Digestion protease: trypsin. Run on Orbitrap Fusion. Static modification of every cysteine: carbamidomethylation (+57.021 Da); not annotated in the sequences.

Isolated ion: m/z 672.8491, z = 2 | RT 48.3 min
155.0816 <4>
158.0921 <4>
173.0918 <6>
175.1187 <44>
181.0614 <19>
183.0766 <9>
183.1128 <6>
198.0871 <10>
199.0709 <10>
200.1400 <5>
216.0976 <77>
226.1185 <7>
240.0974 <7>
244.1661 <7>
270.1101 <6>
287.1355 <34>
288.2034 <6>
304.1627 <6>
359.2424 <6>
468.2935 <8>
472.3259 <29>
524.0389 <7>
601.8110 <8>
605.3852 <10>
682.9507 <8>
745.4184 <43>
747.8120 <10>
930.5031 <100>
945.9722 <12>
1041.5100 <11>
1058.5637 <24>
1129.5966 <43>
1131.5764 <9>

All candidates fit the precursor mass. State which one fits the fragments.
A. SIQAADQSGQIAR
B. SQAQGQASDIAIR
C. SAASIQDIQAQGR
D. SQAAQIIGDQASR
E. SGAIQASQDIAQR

Choice B, SQAQGQASDIAIR.

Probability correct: 99%
Peak assignments:
y1 +R	175.1187
y2 +I	288.2034
y3 +A	359.2424
y4 +I	472.3259
y7 +ASD	745.4184
y9 +GQ	930.5031
y10 +Q	1058.5637
y11 +A	1129.5966
b2 +SQ	216.0976
b3 +A	287.1355
y1-NH3	158.0921
b2-H2O	198.0871
b2-NH3	199.0709
b3-NH3	270.1101